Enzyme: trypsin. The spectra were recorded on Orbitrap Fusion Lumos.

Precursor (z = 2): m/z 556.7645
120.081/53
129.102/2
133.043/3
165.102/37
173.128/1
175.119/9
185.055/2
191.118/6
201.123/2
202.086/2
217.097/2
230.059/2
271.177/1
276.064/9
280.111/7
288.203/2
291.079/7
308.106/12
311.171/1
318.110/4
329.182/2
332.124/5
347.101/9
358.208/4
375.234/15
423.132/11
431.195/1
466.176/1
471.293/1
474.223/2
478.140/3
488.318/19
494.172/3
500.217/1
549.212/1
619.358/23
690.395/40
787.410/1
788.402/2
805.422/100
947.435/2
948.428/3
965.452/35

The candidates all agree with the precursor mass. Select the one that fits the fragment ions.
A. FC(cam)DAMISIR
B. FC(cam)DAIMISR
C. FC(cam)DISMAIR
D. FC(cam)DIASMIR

FC(cam)DAMISIR, labeled A. Matched b and y ions: 11 for A, 9 for B, 7 for C and 7 for D.

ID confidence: 0.99
Interpreted peaks: 120.08 imm. F, 133.04 imm. C(cam), 173.13 int IS-28, 175.12 y1, 201.12 int IS, 271.18 y2-17, 276.06 int C(cam)D, 280.11 a2, 288.20 y2, 308.11 b2, 318.11 int DAM, 347.10 int C(cam)DA, 358.21 y3-17, 375.23 y3, 423.13 b3, 431.20 int DAMI, 466.18 a4, 471.29 y4-17, 474.22 y8-18^2, 478.14 int C(cam)DAM, 488.32 y4, 494.17 b4, 619.36 y5, 690.40 y6, 787.41 y7-18, 788.40 y7-17, 805.42 y7, 947.44 y8-18, 948.43 y8-17, 965.45 y8